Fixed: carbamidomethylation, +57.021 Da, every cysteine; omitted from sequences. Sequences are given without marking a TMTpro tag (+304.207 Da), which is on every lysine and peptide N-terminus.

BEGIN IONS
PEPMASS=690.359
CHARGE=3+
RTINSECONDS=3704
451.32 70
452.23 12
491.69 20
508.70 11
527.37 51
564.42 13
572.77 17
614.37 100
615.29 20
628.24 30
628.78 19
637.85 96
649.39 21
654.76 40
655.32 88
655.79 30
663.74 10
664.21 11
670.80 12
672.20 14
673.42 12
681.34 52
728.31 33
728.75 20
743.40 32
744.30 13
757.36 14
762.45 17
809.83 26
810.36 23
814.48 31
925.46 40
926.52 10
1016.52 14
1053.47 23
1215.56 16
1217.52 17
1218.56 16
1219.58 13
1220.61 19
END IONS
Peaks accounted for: y1 at 451.32, y2 at 614.37, y3 at 743.40, y4 at 814.48, y6 at 1016.52, y6²⁺ at 508.70, y8²⁺ at 572.77, b4 at 649.39, b5 at 762.45, b6 at 925.46, b7²⁺ at 491.69, b8 at 1053.47, b8²⁺ at 527.37, b10²⁺ at 628.24, b11²⁺ at 664.21, b12²⁺ at 728.31, b13²⁺ at 809.83, y9²⁺ or b11-H2O²⁺ at 654.76, y1 13C at 452.23, y2 13C at 615.29, y3 13C at 744.30, b6 13C at 926.52
ID: AASDLYGADSAEYK - 0.99
Formula: C79[13C]14H143N17[15N]4O31 | Share of listed intensity explained: 57% | Bond coverage: 9 of 13 | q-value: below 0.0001 | Taxon: Streptomyces formicae | Measured neutral mass: 2068.055 Da | Residues the ladder does not order: A1-D4, D9-S10

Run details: The material is from Streptomyces formicae. Sample details: material: whole-cell biomass; medium: SFM agar; time: 5 days growth. The proteins had been digested by trypsin. Instrument: Orbitrap Eclipse, CID. Low-resolution MS/MS; allow 0.5 m/z on fragment masses.